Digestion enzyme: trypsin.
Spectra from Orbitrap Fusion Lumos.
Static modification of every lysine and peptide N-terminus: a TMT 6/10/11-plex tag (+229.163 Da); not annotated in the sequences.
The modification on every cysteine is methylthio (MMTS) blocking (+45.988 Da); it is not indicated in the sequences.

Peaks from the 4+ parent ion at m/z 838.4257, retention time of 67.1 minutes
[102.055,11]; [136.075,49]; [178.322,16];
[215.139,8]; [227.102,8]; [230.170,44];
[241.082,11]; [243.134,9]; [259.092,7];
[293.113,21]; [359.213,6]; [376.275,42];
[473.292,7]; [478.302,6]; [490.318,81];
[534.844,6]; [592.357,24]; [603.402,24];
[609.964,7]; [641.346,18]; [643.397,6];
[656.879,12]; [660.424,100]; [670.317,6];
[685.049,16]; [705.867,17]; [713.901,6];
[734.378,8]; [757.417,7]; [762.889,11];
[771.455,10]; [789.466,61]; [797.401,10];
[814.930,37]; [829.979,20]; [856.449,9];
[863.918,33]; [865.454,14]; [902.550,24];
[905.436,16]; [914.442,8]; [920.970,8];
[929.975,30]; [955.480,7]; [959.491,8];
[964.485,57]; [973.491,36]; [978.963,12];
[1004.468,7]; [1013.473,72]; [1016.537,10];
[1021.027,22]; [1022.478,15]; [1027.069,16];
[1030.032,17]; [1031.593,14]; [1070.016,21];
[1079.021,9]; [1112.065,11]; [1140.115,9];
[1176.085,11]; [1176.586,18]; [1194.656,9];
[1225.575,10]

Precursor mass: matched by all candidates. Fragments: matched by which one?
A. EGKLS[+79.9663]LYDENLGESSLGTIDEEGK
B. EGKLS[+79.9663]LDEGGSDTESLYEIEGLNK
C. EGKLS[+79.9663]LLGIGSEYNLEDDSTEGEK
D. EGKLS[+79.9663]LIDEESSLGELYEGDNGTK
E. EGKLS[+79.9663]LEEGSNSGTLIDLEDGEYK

B (EGKLS[+79.9663]LDEGGSDTESLYEIEGLNK). b and y ions matched to peaks: 2 for A, 18 for B, 2 for C, 5 for D and 5 for E.

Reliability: near certain
Marked peaks: 102.055 [immonium E], 136.075 [immonium Y], 215.139 [internal EI-28], 230.170 [intact tag], 243.134 [internal EI], 293.113 [internal YE], 359.213 [b1], 376.275 [y1], 473.292 [y2-17], 478.302 [b5-98^2], 490.318 [y2], 534.844 [b6-98^2], 592.357 [b7-98^2], 603.402 [y3], 641.346 [b7^2], 643.397 [y4-17], 656.879 [b8-98^2], 660.424 [y4], 705.867 [b8^2], 713.901 [b10-98^2], 734.378 [b9^2], 757.417 [b11-98^2], 762.889 [b10^2], 771.455 [y5-18], 789.466 [y5], 797.401 [b11-18^2], 814.930 [b12-98^2], 863.918 [b12^2], 865.454 [b13-98^2], 902.550 [y6], 905.436 [b13-18^2], 914.442 [b13^2], 929.975 [b14-98^2], 973.491 [b15-98^2], 978.963 [b14^2], 1013.473 [b15-18^2], 1022.478 [b15^2], 1030.032 [b16-98^2], 1031.593 [y7], 1070.016 [b16-18^2], 1079.021 [b16^2], 1176.085 [b18-98^2], 1176.586 [b18-98^2+i], 1194.656 [y8]